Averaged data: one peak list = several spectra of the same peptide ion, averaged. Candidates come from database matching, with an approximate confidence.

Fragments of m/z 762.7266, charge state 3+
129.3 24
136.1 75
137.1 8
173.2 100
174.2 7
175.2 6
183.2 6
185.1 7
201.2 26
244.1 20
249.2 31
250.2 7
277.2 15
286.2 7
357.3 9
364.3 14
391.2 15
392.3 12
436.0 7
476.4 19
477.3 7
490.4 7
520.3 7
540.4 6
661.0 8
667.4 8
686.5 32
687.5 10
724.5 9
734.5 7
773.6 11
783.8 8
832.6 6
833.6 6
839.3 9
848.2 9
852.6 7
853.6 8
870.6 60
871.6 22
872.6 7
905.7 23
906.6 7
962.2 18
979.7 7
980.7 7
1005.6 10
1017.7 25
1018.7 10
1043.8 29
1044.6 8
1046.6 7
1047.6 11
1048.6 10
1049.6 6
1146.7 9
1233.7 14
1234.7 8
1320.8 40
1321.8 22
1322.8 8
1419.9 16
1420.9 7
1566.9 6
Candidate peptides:
#1 SIYLDQFVSSEFPSPISNKK, probability 99%
PTMs: none
Calculated mass: 2285.1580 Da
Share of listed intensity explained: 66%
Annotation: 173.2 [a2], 136.1 [immonium Y], 870.6 [y8], 1320.8 [y12], 686.5 [y6], 1043.8 [y18^2], 201.2 [b2], 1017.7 [y9], 905.7 [y16^2], 871.6 [y8 iso1], 1321.8 [y12 iso1], 476.4 [y4], 962.2 [y17^2], 1419.9 [y13], 1233.7 [y11], 364.3 [b3], 773.6 [y7], 687.5 [y6 iso1], 1018.7 [y9 iso1], 848.2 [y15^2], 1146.7 [y10], 853.6 [y8-NH3], 783.8 [y14^2], 661.0 [y12^2], 1234.7 [y11 iso1], 1420.9 [y13 iso1], 436.0 [y8^2], 852.6 [y8-H2O], 183.2 [b2-H2O], 1566.9 [y14]

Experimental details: The sample material stems from Zea mays. The peptide ions were fragmented by HCD. MS2 resolution: low (0.5 m/z tolerance).